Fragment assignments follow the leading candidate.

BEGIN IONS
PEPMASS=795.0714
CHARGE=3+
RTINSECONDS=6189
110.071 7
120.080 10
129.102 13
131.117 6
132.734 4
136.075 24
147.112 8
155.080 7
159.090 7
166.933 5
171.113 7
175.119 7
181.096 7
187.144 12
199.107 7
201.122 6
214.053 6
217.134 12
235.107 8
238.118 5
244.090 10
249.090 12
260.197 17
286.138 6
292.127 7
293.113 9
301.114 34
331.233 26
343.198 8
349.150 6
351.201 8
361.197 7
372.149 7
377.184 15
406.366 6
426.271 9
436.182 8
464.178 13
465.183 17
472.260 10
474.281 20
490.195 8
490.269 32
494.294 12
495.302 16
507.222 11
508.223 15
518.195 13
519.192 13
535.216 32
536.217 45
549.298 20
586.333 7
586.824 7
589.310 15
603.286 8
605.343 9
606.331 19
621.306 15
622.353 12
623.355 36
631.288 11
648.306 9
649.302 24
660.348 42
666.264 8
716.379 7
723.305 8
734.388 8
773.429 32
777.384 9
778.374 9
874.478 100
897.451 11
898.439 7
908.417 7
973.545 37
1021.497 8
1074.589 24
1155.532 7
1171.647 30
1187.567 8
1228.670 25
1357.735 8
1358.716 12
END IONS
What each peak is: 175.119 [y1+ +R], 361.197 [y2+ +W], 474.281 [y3+ +L], 589.310 [y4+ +D], 660.348 [y5+ +A], 773.429 [y6+ +L], 874.478 [y7+ +T], 973.545 [y8+ +V], 1074.589 [y9+ +T], 1171.647 [y10+ +P], 586.333 [y10++], 1228.670 [y11+ +G], 249.090 [b2+ +TM(ox)], 377.184 [b3+ +K], 490.269 [b4+ +L], 734.388 [b6+ +PF], 897.451 [b7+ +Y], 1155.532 [b9+ +EE], 426.271 [b4-CH4SO+], 472.260 [b4-H2O+], 716.379 [b6-H2O+], 155.080 [internal GP], 171.113 [internal PT-CO], 181.096 [internal PT-H2O], 199.107 [internal PT], 201.122 [internal TV], 293.113 [internal YE], 120.080 [imm. F], 136.075 [imm. Y], 159.090 [imm. W]
What it could be:
1. TM(ox)KLPFYEEGPTVTLADLWR	99%
Chemical formula: C110H167N25O32S
Monoisotopic mass: 2382.1930 Da
Precursor mass error: -0.3 ppm
Backbone bonds with an ion: 16 of 19
From protein: Helicase associated domain (Ha2) protein (TGME49_318440, A0A125YMN8)
Location: 1653-1672
Species: Toxoplasma gondii
Observed mass: 2382.192 Da

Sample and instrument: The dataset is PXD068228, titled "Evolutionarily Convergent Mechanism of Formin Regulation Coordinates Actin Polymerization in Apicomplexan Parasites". The sample material stems from Toxoplasma gondii ME49. Sample details: strain: ME49; extract: in-gel tryptic digest. Protease: trypsin. The measurements were made on Orbitrap Eclipse.